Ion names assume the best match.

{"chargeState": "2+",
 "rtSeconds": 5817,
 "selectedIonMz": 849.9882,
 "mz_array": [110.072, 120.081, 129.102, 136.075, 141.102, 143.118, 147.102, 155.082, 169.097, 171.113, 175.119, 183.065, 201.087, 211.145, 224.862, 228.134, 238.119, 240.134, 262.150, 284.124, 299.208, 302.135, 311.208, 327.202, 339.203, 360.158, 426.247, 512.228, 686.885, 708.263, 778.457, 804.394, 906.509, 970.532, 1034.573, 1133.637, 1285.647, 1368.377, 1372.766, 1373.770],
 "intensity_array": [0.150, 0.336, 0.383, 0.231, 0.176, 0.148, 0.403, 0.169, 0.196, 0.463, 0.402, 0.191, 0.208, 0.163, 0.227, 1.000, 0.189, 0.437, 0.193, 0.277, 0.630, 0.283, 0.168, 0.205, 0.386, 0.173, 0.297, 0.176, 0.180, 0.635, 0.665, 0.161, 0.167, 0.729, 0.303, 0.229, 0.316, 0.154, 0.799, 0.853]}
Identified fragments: {"y1": 175.119, "y4": 426.247, "y8": 778.457, "y9": 906.509, "y10": 1034.573, "y11": 1133.637, "y14": 1372.766, "y14^2": 686.885, "b2": 171.113, "b3": 228.134, "b4": 327.202, "a2": 143.118, "a4": 299.208, "int PAA": 240.134, "int VPAA": 339.203, "y14+i": 1373.770}
Likeliest peptide: VAGVPAAVQQPALAPGPR
Match probability: 0.99
Modifications: none
Elemental formula: C76H127N23O21
Monoisotopic mass: 1697.9577 Da
Share of listed intensity explained: 53%
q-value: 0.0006
Source protein: Uncharacterized protein (CHLRE_17g727550v5, A0A2K3CQR7)
Measured neutral mass: 1697.962 Da

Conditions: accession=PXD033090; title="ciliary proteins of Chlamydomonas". Material from Chlamydomonas reinhardtii was analysed. Sample conditions: strain: 21gr (CC-1690, mt+); genotype: wild type; material: cilia. Digested with trypsin. MS2 spectra: HCD, acquired on Q Exactive HF.